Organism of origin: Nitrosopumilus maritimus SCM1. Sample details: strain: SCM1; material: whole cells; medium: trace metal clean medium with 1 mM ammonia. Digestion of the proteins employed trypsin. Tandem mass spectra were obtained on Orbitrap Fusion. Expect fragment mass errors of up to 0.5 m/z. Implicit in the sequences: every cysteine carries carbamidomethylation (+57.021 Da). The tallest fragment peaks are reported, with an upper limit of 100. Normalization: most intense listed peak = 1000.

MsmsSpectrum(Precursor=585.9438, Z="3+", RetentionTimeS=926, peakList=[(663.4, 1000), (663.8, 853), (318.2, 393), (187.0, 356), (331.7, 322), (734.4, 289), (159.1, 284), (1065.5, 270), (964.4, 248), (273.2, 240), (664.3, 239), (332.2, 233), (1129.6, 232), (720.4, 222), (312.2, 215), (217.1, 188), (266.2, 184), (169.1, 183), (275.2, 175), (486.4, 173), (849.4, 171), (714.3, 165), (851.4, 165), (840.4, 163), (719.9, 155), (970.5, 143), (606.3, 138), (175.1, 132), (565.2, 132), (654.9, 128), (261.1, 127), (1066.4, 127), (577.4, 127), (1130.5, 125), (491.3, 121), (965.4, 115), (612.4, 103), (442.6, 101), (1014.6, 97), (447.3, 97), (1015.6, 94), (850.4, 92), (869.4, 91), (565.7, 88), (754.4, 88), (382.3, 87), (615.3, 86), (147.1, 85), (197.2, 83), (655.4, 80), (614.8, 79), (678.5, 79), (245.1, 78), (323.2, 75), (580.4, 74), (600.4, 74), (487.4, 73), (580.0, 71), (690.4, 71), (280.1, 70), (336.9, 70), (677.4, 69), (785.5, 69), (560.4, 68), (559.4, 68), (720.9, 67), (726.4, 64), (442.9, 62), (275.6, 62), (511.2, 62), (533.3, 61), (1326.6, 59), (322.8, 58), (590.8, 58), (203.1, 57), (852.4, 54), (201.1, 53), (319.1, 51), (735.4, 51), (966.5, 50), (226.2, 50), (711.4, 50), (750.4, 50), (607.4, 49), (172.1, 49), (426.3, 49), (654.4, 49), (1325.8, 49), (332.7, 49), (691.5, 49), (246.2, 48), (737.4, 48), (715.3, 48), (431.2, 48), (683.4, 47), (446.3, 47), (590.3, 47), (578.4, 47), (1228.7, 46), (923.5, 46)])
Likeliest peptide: DAMLPVDYHNNPQNK [confident]
Modified residues: none
Precursor error: +2.8 ppm
Matched intensity: 34%
Cleavages seen: 12 of 14
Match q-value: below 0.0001
Neutral mass: 1754.810 Da
Annotated peaks:
147.1 → y1
159.1 → a2
169.1 → b2-H2O
187.0 → b2
261.1 → y2
318.2 → b3
426.3 → y7++
431.2 → b4
442.6 → y11+++
486.4 → y4
487.4 → y4 iso1
565.2 → y9++
600.4 → y5
614.8 → y10++
663.4 → y11++
714.3 → y6
715.3 → y6 iso1
719.9 → y12++
785.5 → y13++
851.4 → y7
852.4 → y7 iso1
1014.6 → y8
1129.6 → y9
1130.5 → y9 iso1
1228.7 → y10
1325.8 → y11